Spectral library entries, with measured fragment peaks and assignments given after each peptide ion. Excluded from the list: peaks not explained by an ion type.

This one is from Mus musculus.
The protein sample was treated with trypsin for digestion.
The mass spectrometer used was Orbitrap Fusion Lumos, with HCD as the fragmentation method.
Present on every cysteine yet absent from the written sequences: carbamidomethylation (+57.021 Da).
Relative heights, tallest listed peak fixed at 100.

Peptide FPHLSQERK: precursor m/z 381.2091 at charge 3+
120.0808=100.0 = F immonium;
129.1025=63.4 = y1-H2O+;
130.0863=24.6 = y1-NH3+;
147.1129=35.4 = y1+;
217.1322=12.7 = a2+;
245.1275=11.0 = b2+;
332.1880=17.5 = y8+++;
432.2485=9.9 = y3+;
449.2451=23.8 = y7++;
497.7740=12.8 = y8++;
560.3184=15.2 = y4+;
647.3560=49.4 = y5+;
760.4312=32.9 = y6+
Match probability: 0.99

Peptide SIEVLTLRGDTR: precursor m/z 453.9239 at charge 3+
158.0920=3.0 = y1-NH3+;
173.1285=100.0 = a2+;
175.1182=18.1 = y1+;
183.1121=3.5 = b2-H2O+;
201.1231=23.5 = b2+;
215.1382=4.1 = int. LT;
229.1176=4.4 = int. EV;
276.1665=91.1 = y2+;
330.1642=5.5 = b3+;
409.7277=6.6 = y7++;
448.2187=3.9 = y4+;
466.2708=8.1 = y8++;
515.8027=22.7 = y9++;
571.3212=7.5 = y10-H2O++;
580.3256=83.0 = y10++;
587.2863=4.6 = y5-NH3+;
700.3671=4.1 = y6-NH3+;
801.4168=4.9 = y7-NH3+;
914.5161=4.5 = y8-NH3+
Match probability: 0.99

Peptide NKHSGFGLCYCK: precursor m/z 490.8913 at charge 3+
120.0803=8.1 = F immonium;
129.1023=74.6 = y1-H2O+;
136.0757=100.0 = Y immonium;
147.1126=10.5 = y1+;
226.1185=6.6 = b2-NH3+;
307.1436=13.2 = y2+;
470.2075=13.0 = y3+;
630.2353=26.8 = y4+;
728.3502=9.1 = b7+;
800.3414=16.1 = y6+
Match probability: 0.99